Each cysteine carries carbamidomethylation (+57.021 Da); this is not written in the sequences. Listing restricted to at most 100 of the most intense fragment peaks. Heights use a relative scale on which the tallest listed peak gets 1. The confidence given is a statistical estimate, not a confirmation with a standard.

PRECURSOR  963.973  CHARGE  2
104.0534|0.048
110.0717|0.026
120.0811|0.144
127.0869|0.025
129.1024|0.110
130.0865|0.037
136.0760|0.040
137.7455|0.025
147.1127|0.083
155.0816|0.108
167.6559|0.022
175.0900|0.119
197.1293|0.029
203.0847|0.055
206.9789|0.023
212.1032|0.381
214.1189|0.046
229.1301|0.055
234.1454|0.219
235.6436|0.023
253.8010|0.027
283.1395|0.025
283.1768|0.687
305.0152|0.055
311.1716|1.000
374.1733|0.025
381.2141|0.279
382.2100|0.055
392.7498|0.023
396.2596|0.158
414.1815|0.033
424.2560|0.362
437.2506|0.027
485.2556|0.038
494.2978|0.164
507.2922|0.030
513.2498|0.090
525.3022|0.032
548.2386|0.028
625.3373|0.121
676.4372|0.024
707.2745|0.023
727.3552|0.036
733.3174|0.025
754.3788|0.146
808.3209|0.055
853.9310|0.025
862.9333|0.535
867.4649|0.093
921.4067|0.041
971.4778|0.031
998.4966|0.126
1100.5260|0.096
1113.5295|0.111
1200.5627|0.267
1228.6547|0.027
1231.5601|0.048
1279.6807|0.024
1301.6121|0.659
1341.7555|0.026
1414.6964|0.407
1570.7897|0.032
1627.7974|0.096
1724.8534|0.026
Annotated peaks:
147.1127	y1
234.1454	y2
381.2141	y3
494.2978	y4
625.3373	y5
754.3788	y6
867.4649	y7
998.4966	y8
1113.5295	y9
1200.5627	y10
1301.6121	y11
1414.6964	y12
1570.7897	y14
1627.7974	y15
1724.8534	y16
862.9333	y16^2
203.0847	b2
414.1815	b5
513.2498	b6
129.1024	y1-18
130.0865	y1-17
853.9310	y16-18^2
175.0900	a2
485.2556	a6
127.0869	int(PG-28)
155.0816	int(PG)
212.1032	int(PGG)
214.1189	int(GGV)
283.1395	int(APGG)
311.1716	int(PGGV)
374.1733	int(MIE)
424.2560	int(PGGVI)
525.3022	int(PGGVIT)
104.0534	imm M
120.0811	imm F
Suggested sequence: MAPGGVITSDMIEMIFSK
Certainty: 99%
Not ruled out: none
Theoretical neutral mass: 1925.9301 Da | Bond coverage: 16 of 17 | Protein match: Importin subunit alpha-5 (KPNA1, P52294) | Precursor neutral mass: 1925.931 Da

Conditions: Organism of origin: Homo sapiens. The sample: material: kidney tissue; method: LC-MS/MS, Q Exactive HF. The technique used to fragment the peptides was HCD.